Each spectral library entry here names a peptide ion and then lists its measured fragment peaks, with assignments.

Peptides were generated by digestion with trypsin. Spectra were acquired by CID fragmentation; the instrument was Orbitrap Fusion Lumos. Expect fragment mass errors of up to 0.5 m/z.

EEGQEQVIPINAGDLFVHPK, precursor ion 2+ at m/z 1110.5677
1976.8 (5) (b_18)
1839.7 (2) (b_17)
1647.8 (3) (y_15)
1586.7 (3)
1519.8 (5) (y_14)
1420.7 (19) (y_13)
1390.3 (2)
1307.7 (100) (y_12)
1290.5 (2)
1289.5 (3) (y_12-H2O)
1123.5 (2) (b_10)
1101.5 (2) (prec-H2O^2)
1097.2 (3) (y_10)
1093.5 (5)
1092.4 (16)
1087.5 (2)
1083.6 (2)
1082.6 (3)
1081.1 (3)
1078.4 (2)
1074.9 (4)
1070.5 (3)
1066.3 (2)
1065.4 (3)
1064.3 (6)
1062.3 (2)
1061.4 (3)
1056.5 (2)
1033.0 (2)
997.2 (3)
995.5 (2)
983.3 (3) (y_9)
981.2 (5)
967.2 (2)
966.2 (2)
965.2 (2)
961.2 (3)
954.2 (2)
951.2 (2)
946.2 (2)
933.0 (2)
913.2 (16) (b_8)
912.2 (3) (y_8)
896.2 (5)
895.2 (5)
879.7 (2)
877.9 (2)
876.1 (3)
851.1 (2)
834.9 (2)
800.2 (4) (b_7)
783.1 (4)
782.1 (18) (b_7-H2O)
765.3 (3)
760.9 (3)
740.1 (4) (y_6)
683.8 (2)
683.0 (3) (b_6-H2O)
653.0 (2)
618.1 (2)
554.9 (3) (b_5-H2O)
476.1 (4)
426.0 (2) (b_4-H2O)
381.1 (2) (y_3)
Posterior probability: 0.99